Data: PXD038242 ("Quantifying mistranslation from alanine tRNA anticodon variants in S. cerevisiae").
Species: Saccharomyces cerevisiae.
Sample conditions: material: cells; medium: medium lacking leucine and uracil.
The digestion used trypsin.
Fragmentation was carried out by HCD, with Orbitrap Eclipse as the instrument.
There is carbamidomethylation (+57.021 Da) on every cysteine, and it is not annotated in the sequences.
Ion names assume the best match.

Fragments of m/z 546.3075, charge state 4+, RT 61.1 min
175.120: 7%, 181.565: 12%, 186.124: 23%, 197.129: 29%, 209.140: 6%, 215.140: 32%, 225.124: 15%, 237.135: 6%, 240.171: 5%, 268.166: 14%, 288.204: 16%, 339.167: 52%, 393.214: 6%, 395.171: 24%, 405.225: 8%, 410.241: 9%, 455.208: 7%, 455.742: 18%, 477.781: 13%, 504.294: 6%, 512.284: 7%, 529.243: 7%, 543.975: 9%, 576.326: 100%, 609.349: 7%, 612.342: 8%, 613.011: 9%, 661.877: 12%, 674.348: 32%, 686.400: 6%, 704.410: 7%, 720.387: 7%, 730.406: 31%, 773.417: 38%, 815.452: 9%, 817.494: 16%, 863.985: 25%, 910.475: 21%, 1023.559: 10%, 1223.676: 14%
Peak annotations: 175.120 y1 +R, 288.204 y2 +L, 674.348 y5 +EQE, 773.417 y6 +V, 910.475 y7 +H, 455.742 y7 2+, 1023.559 y8 +L, 512.284 y8 2+, 1223.676 y10 +SI, 612.342 y10 2+, 661.877 y11 2+ +V, 730.406 y12 2+ +H, 815.452 y13 2+ +K(ac), 543.975 y13 3+, 863.985 y14 2+ +P, 576.326 y14 3+, 609.349 y15 3+ +V, 225.124 b2-H2O, 339.167 b3-H2O, 215.140 a2, 197.129 internal-VP, 209.140 internal-HV-CO, 237.135 internal-HV, 240.171 internal-PK(ac)-CO, 268.166 internal-PK(ac), 405.225 internal-PK(ac)H, 504.294 internal-VPK(ac)H, 704.410 internal-PK(ac)HVSI
Matches:
* ELNVPK(ac)HVSILHVEQELR | 0.99
Mods: acetylation on K6
Calculated mass: 2181.1906 Da
Matched intensity: 80%
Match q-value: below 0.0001
Residues whose order the peaks leave open: E1-N3, S9-I10, E14-E16